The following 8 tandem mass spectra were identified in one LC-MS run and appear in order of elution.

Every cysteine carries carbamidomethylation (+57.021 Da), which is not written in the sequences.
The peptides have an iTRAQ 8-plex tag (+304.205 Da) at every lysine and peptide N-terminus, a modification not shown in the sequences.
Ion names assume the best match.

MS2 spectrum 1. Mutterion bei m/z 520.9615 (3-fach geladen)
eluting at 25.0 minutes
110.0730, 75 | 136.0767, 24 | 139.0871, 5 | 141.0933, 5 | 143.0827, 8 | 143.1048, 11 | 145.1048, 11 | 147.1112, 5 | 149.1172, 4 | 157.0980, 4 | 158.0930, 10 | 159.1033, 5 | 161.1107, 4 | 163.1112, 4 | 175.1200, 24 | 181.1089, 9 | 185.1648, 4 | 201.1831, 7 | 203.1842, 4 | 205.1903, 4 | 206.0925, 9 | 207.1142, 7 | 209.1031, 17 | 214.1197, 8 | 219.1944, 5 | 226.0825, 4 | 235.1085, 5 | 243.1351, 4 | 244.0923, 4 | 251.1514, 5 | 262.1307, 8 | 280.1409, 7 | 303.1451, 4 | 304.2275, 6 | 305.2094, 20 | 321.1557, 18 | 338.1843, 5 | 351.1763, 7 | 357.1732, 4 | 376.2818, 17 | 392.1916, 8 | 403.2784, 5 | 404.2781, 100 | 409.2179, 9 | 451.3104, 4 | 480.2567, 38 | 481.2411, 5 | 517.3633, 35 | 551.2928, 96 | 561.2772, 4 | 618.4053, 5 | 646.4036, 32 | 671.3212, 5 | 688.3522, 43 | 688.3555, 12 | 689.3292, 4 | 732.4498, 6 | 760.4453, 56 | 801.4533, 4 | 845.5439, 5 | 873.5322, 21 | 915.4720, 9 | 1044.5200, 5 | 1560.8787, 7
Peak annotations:
404.2781,b1
551.2928,y5
110.0730,immonium H
760.4453,b4
688.3522,y6
480.2567,y4
517.3633,b2
646.4036,b3
136.0767,immonium Y
175.1200,y1
873.5322,b5
305.2094,intact tag
321.1557,y2-17
376.2818,a1
209.1031,internal HA
158.0930,y1-17
409.2179,y3
915.4720,y8
181.1089,internal HA-28
214.1197,internal AAA
392.1916,y3-17
143.0827,internal AA
280.1409,internal HAA
207.1142,internal AY-28
1560.8787,prec
351.1763,internal HAAA
732.4498,a4
251.1514,internal LH
338.1843,y2
1044.5200,y9
618.4053,a3
235.1085,internal AY
671.3212,y6-17
226.0825,internal EN-18
243.1351,internal IE
244.0923,internal EN
357.1732,internal IEN
Peptide candidates: {"VIENLHAAAYR": "very strong"}
Theoretical neutral mass: 1559.8727 Da; Protein: Ubiquinol-cytochrome c reductase core protein 2 (UQCRC2, A0ABI7YQ76); Taxon: Felis catus; Stretches of unproven order: none

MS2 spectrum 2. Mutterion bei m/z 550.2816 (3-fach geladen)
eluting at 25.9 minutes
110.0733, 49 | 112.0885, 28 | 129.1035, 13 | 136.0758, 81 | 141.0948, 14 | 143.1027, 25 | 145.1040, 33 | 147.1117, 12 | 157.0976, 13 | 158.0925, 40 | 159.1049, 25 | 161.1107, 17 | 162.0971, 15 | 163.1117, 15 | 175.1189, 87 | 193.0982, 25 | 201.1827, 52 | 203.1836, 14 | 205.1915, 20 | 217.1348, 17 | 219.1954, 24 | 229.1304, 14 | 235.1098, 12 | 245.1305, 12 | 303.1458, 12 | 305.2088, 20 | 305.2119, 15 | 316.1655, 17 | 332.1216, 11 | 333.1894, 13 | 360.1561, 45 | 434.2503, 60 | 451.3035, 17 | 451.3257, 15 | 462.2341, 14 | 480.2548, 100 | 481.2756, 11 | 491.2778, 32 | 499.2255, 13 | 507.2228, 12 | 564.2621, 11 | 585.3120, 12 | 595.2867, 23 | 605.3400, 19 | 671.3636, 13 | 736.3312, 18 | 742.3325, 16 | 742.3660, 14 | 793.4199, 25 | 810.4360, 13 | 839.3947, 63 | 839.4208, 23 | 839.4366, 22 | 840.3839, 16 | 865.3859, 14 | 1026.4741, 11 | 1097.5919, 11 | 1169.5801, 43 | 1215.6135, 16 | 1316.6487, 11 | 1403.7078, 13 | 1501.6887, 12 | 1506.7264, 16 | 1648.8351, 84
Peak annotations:
480.2548,y4
175.1189,y1
1648.8351,prec
136.0758,immonium Y
839.3947,y7
434.2503,b1
360.1561,internal PFD
1169.5801,b7
158.0925,y1-17
491.2778,b2
112.0885,immonium R-17
793.4199,b4-17
595.2867,y5
217.1348,internal PF-28
316.1655,y3-17
1215.6135,y10
305.2119,intact tag
229.1304,y2-17
742.3660,y6
333.1894,y3
810.4360,b4
1403.7078,b9
235.1098,internal FS
245.1305,internal PF
507.2228,internal PFDF
1316.6487,b8
Peptide candidates: {"EGYRPFDFSAR": "very strong"}
Theoretical neutral mass: 1647.8312 Da; Protein: L-2-hydroxyglutarate dehydrogenase, mitochondrial (L2HGDH, A0ABI7WK43); Taxon: Felis catus; Stretches of unproven order: Y3-R4

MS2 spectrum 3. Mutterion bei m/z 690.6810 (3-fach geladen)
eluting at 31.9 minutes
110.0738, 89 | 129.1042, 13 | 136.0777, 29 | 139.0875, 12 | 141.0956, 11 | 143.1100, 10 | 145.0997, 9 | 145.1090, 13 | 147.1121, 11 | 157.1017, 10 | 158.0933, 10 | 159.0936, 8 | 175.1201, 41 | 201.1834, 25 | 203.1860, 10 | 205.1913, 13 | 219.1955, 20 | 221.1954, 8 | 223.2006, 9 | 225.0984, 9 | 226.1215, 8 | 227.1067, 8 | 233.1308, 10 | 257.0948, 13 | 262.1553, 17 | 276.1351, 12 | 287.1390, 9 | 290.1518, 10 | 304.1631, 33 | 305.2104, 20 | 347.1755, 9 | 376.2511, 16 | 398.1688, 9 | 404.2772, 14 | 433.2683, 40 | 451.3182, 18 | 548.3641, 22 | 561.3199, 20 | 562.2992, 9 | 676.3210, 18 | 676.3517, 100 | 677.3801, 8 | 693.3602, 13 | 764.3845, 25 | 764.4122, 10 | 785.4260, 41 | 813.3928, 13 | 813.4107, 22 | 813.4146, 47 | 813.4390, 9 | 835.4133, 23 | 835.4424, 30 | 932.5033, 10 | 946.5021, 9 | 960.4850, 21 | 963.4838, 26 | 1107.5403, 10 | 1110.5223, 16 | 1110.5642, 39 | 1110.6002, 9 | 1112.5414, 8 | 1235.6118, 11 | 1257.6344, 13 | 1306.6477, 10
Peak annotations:
676.3517,b3
110.0738,immonium H
813.4146,b4
175.1201,y1
785.4260,a4
433.2683,b1
1110.5642,y9
304.1631,y2
835.4424,y7
963.4838,y8
764.3845,y6
960.4850,b5
305.2104,intact tag
561.3199,b2
676.3210,y5-17
1257.6344,y10
693.3602,y5
276.1351,internal FQ
1235.6118,b7
290.1518,internal AAF
158.0933,y1-17
1306.6477,b8
1107.5403,b6
287.1390,y2-17
347.1755,y5(2+)
Peptide candidates: {"QQDHFFQAAFLEER": "very strong"}
Theoretical neutral mass: 2069.0273 Da; Protein: Pleckstrin (PLEK, A0ABI7Z0C4); Taxon: Felis catus; Stretches of unproven order: F10-E12

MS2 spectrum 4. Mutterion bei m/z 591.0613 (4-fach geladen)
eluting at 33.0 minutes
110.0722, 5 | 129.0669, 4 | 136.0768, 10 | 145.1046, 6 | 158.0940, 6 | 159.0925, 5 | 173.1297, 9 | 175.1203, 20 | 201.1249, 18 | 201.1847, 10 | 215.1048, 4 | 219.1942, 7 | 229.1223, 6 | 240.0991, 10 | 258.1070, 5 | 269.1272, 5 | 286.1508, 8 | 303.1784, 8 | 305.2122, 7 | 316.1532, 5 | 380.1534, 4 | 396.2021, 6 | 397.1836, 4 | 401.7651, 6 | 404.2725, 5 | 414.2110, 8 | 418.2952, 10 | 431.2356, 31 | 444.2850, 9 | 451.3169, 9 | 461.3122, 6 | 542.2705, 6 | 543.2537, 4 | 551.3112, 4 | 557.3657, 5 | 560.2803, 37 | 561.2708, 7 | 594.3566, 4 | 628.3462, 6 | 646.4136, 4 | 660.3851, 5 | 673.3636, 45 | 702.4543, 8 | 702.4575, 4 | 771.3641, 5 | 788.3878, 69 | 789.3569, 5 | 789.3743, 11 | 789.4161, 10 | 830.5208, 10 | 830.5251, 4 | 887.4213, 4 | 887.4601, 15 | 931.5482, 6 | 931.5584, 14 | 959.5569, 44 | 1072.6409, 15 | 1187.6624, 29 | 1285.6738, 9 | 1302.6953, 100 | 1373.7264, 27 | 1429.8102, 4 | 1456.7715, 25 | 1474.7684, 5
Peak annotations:
1302.6953,b8
788.3878,y6
673.3636,y5
959.5569,b5
560.2803,y4
431.2356,y3
1187.6624,b7
1373.7264,b9
1456.7715,b10-18
175.1203,y1
201.1249,internal TV
887.4601,y7
1072.6409,b6
931.5584,a5
830.5208,b4
240.0991,internal QE-18
173.1297,internal TV-28
1285.6738,b8-17
303.1784,y2
286.1508,y2-17
414.2110,y3-17
305.2122,intact tag
461.3122,b1
158.0940,y1-17
542.2705,y4-18
258.1070,internal QE
557.3657,b2-17
1474.7684,b10
771.3641,y6-17
702.4575,b3
215.1048,internal VD
543.2537,y4-17
Peptide candidates: {"RLQQELDDATVDLEQQR": "very strong"}
Theoretical neutral mass: 2360.2239 Da; Protein: Myosin heavy chain 14 (MYH14, A0ABI8A7B1); Taxon: Felis catus; Stretches of unproven order: L2-Q3

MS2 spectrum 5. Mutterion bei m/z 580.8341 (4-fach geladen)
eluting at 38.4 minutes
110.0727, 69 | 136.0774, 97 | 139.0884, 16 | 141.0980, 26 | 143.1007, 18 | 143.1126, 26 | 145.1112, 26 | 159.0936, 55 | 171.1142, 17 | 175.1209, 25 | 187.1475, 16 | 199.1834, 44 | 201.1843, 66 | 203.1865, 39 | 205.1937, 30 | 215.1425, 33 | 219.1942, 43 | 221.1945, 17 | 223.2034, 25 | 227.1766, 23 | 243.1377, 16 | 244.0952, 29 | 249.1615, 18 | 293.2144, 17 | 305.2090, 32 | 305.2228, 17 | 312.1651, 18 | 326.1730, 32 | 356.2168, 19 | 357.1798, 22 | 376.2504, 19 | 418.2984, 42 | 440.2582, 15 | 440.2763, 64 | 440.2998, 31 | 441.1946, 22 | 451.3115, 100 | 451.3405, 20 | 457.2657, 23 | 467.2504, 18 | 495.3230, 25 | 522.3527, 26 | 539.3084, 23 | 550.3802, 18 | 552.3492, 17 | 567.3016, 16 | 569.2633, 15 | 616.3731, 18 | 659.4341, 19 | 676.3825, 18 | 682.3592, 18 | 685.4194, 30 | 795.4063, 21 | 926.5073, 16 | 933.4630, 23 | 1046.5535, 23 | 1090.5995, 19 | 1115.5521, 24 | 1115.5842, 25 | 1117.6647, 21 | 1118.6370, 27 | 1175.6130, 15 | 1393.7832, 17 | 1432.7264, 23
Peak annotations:
451.3115,y1
136.0774,immonium Y
418.2984,b1
305.2090,intact tag
685.4194,y3
522.3527,y2
1090.5995,y6
1393.7832,b9
Peptide candidates: {"LLETIDQLYLEYAK": "strong"}
Theoretical neutral mass: 2319.3187 Da; Protein: Actinin alpha 1 (ACTN1, A0ABI8ADT8); Taxon: Felis catus; Stretches of unproven order: L2-L8, L10-E11

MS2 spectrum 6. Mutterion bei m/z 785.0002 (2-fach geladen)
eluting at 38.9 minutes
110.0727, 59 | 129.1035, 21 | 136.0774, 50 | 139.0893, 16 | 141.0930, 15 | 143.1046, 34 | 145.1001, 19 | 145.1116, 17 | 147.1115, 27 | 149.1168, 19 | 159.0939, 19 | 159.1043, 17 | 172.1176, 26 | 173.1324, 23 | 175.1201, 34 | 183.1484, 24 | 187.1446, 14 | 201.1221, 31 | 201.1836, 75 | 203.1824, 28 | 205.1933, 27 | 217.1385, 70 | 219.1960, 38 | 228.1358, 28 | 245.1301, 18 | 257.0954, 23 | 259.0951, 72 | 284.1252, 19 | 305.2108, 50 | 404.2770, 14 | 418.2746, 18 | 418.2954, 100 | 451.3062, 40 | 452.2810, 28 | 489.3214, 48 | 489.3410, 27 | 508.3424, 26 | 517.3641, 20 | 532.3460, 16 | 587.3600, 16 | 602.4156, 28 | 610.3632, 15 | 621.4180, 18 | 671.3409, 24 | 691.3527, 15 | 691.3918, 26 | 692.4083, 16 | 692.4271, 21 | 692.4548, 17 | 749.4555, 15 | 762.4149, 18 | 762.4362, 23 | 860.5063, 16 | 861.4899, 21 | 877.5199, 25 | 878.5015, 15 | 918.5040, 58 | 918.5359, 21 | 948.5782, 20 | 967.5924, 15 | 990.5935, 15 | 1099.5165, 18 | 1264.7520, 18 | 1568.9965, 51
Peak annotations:
418.2954,b1
1568.9965,prec
305.2108,intact tag
602.4156,b3
489.3410,b2
508.3424,y2
948.5782,b6
621.4180,y3
692.4548,y4
860.5063,b5-17
967.5924,y6
Peptide candidates: {"LALFQAIGK": "strong"}
Theoretical neutral mass: 1567.9911 Da; Protein: Epiplakin 1 (EPPK1, A0ABI7VST6); Taxon: Felis catus; Stretches of unproven order: F4-Q5, G8-K9

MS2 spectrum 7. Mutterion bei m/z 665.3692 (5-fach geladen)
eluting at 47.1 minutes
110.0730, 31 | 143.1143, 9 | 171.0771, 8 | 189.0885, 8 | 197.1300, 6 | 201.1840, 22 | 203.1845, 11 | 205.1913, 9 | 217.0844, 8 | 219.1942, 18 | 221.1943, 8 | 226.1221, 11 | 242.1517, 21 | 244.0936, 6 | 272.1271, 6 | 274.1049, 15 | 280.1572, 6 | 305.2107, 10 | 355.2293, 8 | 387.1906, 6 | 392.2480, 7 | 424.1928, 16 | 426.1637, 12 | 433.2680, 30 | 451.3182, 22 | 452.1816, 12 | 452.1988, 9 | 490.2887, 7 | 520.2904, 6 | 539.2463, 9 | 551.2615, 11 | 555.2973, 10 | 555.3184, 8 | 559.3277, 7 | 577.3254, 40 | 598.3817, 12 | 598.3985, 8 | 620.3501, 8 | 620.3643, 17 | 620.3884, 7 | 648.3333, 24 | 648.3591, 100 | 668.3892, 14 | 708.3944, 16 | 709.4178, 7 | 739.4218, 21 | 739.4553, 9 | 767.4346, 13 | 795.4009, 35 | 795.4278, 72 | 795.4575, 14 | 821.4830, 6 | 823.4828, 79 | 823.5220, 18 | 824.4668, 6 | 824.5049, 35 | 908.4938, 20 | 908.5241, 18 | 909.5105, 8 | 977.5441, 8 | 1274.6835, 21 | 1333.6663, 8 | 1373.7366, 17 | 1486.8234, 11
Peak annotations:
648.3591,b4
823.4828,y4
795.4278,b5
577.3254,b3
110.0730,immonium H
433.2680,b1
451.3182,y1
1274.6835,y9
908.5241,b6
1373.7366,y10
620.3643,a4
767.4346,a5
598.3817,y2
1486.8234,y11
305.2107,intact tag
977.5441,b7-18
709.4178,y3-17
244.0936,internal GDA
Peptide candidates: {"QSGAFLSTSEGLILQLVGDAAHPQFK": "strong"}
Theoretical neutral mass: 3321.8182 Da; Stretches of unproven order: S2-G3, S7-Q15, G18-H22, P23-Q24

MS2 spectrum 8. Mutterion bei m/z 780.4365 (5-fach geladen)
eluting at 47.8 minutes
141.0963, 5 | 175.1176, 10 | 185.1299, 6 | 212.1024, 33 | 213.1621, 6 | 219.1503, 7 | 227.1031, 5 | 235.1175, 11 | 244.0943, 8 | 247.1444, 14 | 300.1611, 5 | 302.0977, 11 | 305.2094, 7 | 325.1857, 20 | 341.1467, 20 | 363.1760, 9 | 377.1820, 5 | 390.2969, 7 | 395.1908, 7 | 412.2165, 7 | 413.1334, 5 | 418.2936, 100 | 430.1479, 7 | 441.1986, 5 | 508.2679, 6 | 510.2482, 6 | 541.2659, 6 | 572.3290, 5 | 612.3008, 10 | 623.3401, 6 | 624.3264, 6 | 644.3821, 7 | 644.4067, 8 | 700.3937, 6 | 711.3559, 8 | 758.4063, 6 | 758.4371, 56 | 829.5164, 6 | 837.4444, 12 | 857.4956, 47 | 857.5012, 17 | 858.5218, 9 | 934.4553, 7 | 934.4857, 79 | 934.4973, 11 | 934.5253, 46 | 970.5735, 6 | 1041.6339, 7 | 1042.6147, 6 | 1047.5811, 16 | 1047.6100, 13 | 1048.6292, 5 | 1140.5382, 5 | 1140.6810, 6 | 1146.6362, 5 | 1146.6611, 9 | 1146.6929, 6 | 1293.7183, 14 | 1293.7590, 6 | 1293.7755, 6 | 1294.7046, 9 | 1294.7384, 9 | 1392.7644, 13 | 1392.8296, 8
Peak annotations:
418.2936,b1
758.4371,b4
341.1467,internal PEN
325.1857,internal PNL
857.5012,b5
1047.5811,y8
1293.7183,y10
1392.7644,y11
837.4444,y6
302.0977,internal DAD
934.4973,y7
175.1176,y1
612.3008,internal PNLSEA
1146.6611,y9
363.1760,internal PHQ
644.3821,b3
412.2165,internal PNLS
1041.6339,b7
390.2969,a1
305.2094,intact tag
510.2482,internal PHQF
1140.6810,b8
700.3937,y5
970.5735,b6
572.3290,y4
Peptide candidates: {"LPENVIAVPNLSEAVQDADLLVFVIPHQFIHR": "very strong"}
Theoretical neutral mass: 3897.1459 Da; Protein: Glycerol-3-phosphate dehydrogenase [NAD(+)] (GPD1L, A0ABI7WYZ4); Taxon: Felis catus; Stretches of unproven order: P2-E3, P9-L21, F29-H31

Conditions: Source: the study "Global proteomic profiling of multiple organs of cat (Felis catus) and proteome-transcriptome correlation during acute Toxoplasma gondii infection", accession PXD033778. Sample from Felis catus. The sample: time: 7 days post-infection. Protein cleavage by trypsin. MS/MS acquired on TripleTOF 5600.